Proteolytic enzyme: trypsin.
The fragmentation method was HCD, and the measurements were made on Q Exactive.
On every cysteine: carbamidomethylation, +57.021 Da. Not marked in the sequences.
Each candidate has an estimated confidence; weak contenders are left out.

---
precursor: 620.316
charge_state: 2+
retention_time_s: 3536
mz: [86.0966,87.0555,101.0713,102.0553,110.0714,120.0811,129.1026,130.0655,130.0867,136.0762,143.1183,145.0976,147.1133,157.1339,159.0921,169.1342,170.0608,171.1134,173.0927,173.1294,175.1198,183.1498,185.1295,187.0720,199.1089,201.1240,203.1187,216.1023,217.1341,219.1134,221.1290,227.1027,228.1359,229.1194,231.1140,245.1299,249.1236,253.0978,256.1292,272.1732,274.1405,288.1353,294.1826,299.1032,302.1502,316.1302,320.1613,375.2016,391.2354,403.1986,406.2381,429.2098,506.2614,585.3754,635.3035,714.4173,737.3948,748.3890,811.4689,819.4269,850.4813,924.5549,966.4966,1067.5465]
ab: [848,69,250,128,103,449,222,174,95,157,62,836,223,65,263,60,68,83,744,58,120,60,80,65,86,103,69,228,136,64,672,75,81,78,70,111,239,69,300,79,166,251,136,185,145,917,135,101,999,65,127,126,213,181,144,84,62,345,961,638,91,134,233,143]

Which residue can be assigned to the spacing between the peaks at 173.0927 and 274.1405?
Difference 101.0478, in line with threonine (T) (residue mass 101.0477).

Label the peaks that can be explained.
86.0966 is imm(L/I), 102.0553 is imm(E), 120.0811 is imm(F), 129.1026 is y1-H2O, 130.0867 is y1-NH3, 145.0976 is a2, 147.1133 is y1, 157.1339 is int(AL-CO), 173.0927 is b2, 185.1295 is int(AL), 217.1341 is int(PF-CO), 219.1134 is int(FA), 221.1290 is int(TF-CO), 231.1140 is int(TF-H2O), 245.1299 is int(PF), 249.1236 is int(TF), 256.1292 is b3-H2O, 274.1405 is b3, 294.1826 is y2, 302.1502 is int(ATF-H2O), 320.1613 is int(ATF), 391.2354 is y3, 403.1986 is b4-H2O, 506.2614 is y4, 635.3035 is y5, 748.3890 is y6, 819.4269 is y7, 966.4966 is y8, 1067.5465 is y9

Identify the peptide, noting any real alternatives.
TATFALEDPFK
Confidence: 0.99
Runners-up: nothing close
Likely interfering peptide: WEIPETVIPR (2+, m/z 620.34): 175.1198 is y1, 272.1732 is y2, 316.1302 is b2, 585.3754 is y5, 714.4173 is y6, 811.4689 is y7, 924.5549 is y8